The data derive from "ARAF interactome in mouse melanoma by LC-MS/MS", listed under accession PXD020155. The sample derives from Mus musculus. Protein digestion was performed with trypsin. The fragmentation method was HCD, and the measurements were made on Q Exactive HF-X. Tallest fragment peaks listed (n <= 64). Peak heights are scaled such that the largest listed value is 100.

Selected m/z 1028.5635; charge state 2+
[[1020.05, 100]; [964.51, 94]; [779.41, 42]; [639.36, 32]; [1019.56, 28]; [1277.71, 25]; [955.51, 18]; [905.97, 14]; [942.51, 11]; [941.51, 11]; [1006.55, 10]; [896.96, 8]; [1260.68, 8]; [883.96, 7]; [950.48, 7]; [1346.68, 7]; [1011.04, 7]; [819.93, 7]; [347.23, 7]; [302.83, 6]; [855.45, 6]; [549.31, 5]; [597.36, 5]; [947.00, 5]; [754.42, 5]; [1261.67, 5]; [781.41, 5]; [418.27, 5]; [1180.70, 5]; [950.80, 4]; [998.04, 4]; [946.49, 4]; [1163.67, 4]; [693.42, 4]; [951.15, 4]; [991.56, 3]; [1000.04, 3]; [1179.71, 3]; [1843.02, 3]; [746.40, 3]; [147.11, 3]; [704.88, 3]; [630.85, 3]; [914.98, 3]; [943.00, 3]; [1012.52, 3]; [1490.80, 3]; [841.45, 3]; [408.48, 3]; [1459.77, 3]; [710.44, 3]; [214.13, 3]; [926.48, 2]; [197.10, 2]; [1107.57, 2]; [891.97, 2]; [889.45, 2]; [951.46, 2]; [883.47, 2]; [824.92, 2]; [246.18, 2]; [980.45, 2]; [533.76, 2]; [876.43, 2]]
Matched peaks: 147.11 [y(1)] | 197.10 [b(2)-17] | 214.13 [b(2)] | 246.18 [y(2)] | 347.23 [y(3)] | 418.27 [y(4)] | 549.31 [y(5)] | 597.36 [b(5)] | 630.85 [b(13)-17^2+] | 639.36 [b(13)^2+] | 693.42 [b(6)-17] | 704.88 [b(14)^2+] | 710.44 [b(6)] | 754.42 [b(15)^2+] | 779.41 [y(7)] | 819.93 [b(16)^2+] | 855.45 [b(17)^2+] | 876.43 [y(8)-18] | 896.96 [b(18)-18^2+] | 905.97 [b(18)^2+] | 946.49 [b(19)-18^2+] | 947.00 [b(19)-17^2+] | 951.46 [y(9)] | 955.51 [b(19)^2+] | 1000.04 [y(19)^2+] | 1019.56 [p-18^2+] | 1020.05 [p-17^2+] | 1107.57 [y(11)] | 1260.68 [b(13)-17] | 1277.71 [b(13)] | 1346.68 [y(14)] | 1459.77 [y(15)] | 1490.80 [b(15)-17] | 1843.02 [y(18)]
Candidate: GRLNRLPAAGVGDMVMATVK [high]
PTMs: none
Molecular formula: C87H154N28O25S2
Calculated monoisotopic mass: 2055.1081 Da
Mass error: +2.1 ppm
Share of listed intensity explained: 62%
Cleavages seen: 13 of 19
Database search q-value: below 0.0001
Source protein: Large ribosomal subunit protein uL14 (Rpl23, P62830)
Location: 47-66
Measured neutral mass: 2055.112 Da
Order taken from the database: L3-R5, P7-A9, G10-V11, G12-D13